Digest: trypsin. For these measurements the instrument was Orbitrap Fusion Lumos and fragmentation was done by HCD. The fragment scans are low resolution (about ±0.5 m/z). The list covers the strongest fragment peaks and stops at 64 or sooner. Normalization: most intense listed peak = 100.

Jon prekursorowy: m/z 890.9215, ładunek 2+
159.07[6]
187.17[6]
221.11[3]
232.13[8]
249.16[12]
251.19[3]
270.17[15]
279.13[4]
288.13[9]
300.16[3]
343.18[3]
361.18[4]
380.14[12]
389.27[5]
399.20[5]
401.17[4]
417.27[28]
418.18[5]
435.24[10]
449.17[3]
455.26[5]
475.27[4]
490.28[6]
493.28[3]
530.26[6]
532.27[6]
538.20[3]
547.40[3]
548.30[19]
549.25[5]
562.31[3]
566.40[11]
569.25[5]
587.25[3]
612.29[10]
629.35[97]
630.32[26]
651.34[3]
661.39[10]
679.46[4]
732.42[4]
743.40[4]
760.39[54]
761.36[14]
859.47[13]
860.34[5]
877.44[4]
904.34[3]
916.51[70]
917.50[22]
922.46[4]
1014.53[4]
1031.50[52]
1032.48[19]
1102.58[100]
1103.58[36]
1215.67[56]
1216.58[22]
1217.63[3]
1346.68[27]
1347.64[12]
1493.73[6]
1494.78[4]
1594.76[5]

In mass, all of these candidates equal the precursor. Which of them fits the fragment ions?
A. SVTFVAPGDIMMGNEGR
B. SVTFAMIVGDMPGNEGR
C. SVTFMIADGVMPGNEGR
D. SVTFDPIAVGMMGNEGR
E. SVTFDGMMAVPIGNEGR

Result: C, SVTFMIADGVMPGNEGR. Matched b and y ions stand at 10 for A, 13 for B, 20 for C, 11 for D and 10 for E.

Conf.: 99%
Ion assignments: 232.13 [y2 +GR], 361.18 [y3 +E], 475.27 [y4 +N], 532.27 [y5 +G], 629.35 [y6 +P], 760.39 [y7 +M], 859.47 [y8 +V], 916.51 [y9 +G], 1031.50 [y10 +D], 1102.58 [y11 +A], 1215.67 [y12 +I], 1346.68 [y13 +M], 1493.73 [y14 +F], 1594.76 [y15 +T], 187.17 [b2 +SV], 288.13 [b3 +T], 435.24 [b4 +F], 566.40 [b5 +M], 679.46 [b6 +I], 922.46 [b9 +ADG], 343.18 [y3-H2O], 612.29 [y6-NH3], 743.40 [y7-NH3], 1014.53 [y10-NH3], 270.17 [b3-H2O], 417.27 [b4-H2O], 548.30 [b5-H2O], 661.39 [b6-H2O], 732.42 [b7-H2O], 904.34 [b9-H2O], 159.07 [a2], 651.34 [a6], 418.18 [b4-H2O 13C], 630.32 [y6 13C], 761.36 [y7 13C], 860.34 [y8 13C], 917.50 [y9 13C], 1032.48 [y10 13C], 1103.58 [y11 13C], 1216.58 [y12 13C], 1347.64 [y13 13C], 1494.78 [y14 13C]